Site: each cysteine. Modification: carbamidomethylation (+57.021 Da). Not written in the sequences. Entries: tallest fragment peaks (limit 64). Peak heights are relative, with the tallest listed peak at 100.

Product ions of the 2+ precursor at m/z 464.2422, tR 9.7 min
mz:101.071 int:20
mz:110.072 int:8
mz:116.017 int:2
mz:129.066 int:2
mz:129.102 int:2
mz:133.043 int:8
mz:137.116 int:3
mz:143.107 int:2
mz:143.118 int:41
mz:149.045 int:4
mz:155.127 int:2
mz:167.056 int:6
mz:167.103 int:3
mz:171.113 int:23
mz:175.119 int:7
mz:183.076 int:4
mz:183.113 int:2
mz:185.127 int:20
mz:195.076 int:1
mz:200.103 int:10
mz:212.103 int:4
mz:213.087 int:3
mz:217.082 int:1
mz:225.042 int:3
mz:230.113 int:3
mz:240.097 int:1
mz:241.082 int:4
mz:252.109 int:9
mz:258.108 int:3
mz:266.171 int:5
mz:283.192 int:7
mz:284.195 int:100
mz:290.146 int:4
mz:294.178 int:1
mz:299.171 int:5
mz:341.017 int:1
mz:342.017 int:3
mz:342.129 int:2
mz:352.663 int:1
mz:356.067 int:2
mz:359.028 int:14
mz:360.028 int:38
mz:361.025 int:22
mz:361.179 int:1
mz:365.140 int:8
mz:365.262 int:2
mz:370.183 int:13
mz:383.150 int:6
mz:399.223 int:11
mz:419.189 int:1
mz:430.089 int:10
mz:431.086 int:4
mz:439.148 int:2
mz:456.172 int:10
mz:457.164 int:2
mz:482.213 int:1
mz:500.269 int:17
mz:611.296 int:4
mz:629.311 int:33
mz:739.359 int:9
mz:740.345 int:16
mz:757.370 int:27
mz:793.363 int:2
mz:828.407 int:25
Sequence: VAQETDVR[+10.0083] 99%
Mods: a heavy SILAC label on R8
Elemental formula: C31[13C]6H64N8[15N]4O15
Calculated monoisotopic mass: 926.4697 Da
Backbone bonds with an ion: 7 of 7
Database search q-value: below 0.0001
Source protein: DNA repair protein RAD50 (RAD50, Q92878)
Protein positions: 72-79
Organism: Homo sapiens
Measured neutral mass: 926.470 Da
Peak assignments: 101.071: imm Q; 143.118: a2; 171.113: b2; 185.127: y1; 200.103: int AQ; 217.082: int TD; 230.113: int QE-CO; 240.097: int QE-H2O; 258.108: int QE; 284.195: y2; 299.171: b3; 370.183: y6-H2O 2+; 399.223: y3; 500.269: y4; 611.296: y5-H2O; 629.311: y5; 739.359: y6-H2O; 740.345: y6-NH3; 757.370: y6; 828.407: y7

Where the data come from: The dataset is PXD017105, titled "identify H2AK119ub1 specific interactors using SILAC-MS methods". Sample source (organism): Homo sapiens. The study seeks nuclear proteins that bind specifically to nucleosomes carrying H2A lysine 119 monoubiquitination. Immobilised unmodified H2A or H2AK119ub1 mononucleosomes were incubated with SILAC light or heavy 293T nuclear extracts, and the pull-downs were combined and analysed in forward and label-swapped reverse experiments, each in duplicate. SILAC-labelled 293T nuclear extract; pull-down with biotinylated H2A or H2AK119ub1 mononucleosomes on streptavidin beads; light and heavy eluates combined, in-gel digested; nano-LC-MS/MS on Easy nLC 1000 with Q Exactive. Sample details: strain: HEK293T; material: nuclear extract pull-down; extract: mononucleosome pull-down, in-gel digest; bait: H2AK119ub1 mononucleosome and unmodified H2A mononucleosome mixed. Digestion protease: trypsin. The instrument was Q Exactive, and the fragmentation method was HCD.